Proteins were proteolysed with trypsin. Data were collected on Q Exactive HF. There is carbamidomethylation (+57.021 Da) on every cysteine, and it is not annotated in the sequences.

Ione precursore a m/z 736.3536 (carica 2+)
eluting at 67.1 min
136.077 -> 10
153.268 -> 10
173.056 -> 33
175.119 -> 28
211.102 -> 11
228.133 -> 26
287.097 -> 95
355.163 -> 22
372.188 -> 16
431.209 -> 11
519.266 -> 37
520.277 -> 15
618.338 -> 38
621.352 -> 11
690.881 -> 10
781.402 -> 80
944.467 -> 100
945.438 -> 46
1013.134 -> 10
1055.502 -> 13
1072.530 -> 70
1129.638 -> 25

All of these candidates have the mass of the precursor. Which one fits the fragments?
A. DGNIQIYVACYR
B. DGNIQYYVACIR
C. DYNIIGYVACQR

B
Tally of matched b and y ions: 5 for A, 8 for B and 1 for C.

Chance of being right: 99%
Annotated peaks: 136.077 [immonium Y]; 173.056 [b2]; 175.119 [y1]; 228.133 [int NI]; 287.097 [b3]; 431.209 [y3-NH3]; 519.266 [y4]; 618.338 [y5]; 781.402 [y6]; 944.467 [y7]; 1055.502 [y8-NH3]; 1072.530 [y8]